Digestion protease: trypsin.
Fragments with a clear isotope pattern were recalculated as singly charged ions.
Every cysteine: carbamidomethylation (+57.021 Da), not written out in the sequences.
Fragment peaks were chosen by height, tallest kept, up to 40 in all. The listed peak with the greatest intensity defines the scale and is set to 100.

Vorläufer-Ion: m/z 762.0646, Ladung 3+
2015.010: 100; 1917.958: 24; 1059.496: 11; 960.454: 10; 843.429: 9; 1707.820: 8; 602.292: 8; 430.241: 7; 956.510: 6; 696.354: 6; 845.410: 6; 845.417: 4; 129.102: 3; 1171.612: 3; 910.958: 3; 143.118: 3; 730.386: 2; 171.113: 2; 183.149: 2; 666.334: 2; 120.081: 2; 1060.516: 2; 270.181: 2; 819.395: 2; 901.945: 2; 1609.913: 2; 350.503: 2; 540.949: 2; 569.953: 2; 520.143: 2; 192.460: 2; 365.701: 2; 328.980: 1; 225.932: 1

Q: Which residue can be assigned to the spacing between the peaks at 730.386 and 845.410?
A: The step is 115.024; aspartate (D) has residue mass 115.027 and matches it.

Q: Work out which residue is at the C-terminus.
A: Arginine [R].

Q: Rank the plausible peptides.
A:
1) GLVPPLATTDFIVDDKGN[Deamidated]ASPR, 98%

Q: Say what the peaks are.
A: 2015.010 = y19, 1917.958 = y18, 1059.496 = y10, 1707.820 = y16, 602.292 = y6, 430.241 = y4, 845.410 = y8, 910.958 = y17^2+, 143.118 = a2, 730.386 = y7, 171.113 = b2, 120.081 = F immonium, 270.181 = b3, 901.945 = y17-H2O^2+, 365.701 = y7^2+

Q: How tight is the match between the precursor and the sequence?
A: Compared with the calculated m/z (762.0655), the error amounts to -1.2 ppm.

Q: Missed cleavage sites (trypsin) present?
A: After K16; 1 in total.

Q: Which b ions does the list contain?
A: b2 and b3.